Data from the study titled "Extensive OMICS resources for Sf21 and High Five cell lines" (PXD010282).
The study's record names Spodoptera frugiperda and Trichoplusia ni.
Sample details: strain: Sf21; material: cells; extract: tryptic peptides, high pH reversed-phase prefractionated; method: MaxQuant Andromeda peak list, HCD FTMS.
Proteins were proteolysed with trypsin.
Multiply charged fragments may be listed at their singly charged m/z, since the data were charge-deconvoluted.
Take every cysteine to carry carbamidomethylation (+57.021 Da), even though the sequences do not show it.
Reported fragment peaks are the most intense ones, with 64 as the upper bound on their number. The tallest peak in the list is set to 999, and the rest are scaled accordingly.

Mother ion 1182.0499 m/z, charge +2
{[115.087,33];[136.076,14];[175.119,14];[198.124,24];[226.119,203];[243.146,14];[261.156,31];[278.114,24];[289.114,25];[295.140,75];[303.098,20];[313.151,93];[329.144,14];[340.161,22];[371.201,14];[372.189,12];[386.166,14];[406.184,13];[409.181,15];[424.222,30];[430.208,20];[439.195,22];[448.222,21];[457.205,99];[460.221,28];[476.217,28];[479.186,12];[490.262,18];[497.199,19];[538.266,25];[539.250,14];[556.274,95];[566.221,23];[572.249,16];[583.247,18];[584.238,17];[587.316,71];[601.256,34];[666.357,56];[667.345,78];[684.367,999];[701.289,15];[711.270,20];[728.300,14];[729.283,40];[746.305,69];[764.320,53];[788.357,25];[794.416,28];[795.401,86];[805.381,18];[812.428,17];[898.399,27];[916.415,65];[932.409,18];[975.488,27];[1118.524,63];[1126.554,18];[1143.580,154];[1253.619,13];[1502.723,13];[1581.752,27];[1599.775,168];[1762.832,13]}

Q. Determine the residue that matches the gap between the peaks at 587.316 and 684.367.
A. Observed difference: 97.051. Matching residue: proline (P). Residue mass: 97.053.

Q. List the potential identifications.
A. SSNPQSYPSGSQPAYQPPTQNK (confidence 99%)

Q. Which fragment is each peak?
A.
261.156 y2
490.262 y4
587.316 y5
684.367 y6
812.428 y7
975.488 y8
1143.580 y10
1502.723 y14
1599.775 y15
1762.832 y16
289.114 b3
386.166 b4
601.256 b6
764.320 b7
243.146 y2-18
371.201 y3-18
372.189 y3-17
666.357 y6-18
667.345 y6-17
794.416 y7-18
795.401 y7-17
1126.554 y10-17
1253.619 y11-18
1581.752 y15-18
497.199 b5-17
583.247 b6-18
746.305 b7-18
198.124 PQ-28 internal
226.119 PQ internal
295.140 PQS-18 internal
313.151 PQS internal
329.144 PSGS internal
340.161 NPQ internal
424.222 QPPT internal
457.205 PSGSQ internal
460.221 QPAY internal
476.217 PQSY internal
538.266 PPTQN internal
136.076 immonium Y

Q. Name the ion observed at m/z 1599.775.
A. That peak, m/z 1599.775, is y15: the last 15 residues (PSGSQPAYQPPTQNK), charge 1+.

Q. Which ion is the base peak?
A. The peak at m/z 684.367 is the ion y6, which here means the last 6 residues (PPTQNK), charge 1+.

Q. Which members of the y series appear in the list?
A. y2, y4, y5, y6, y7, y8, y10, y14, y15 and y16.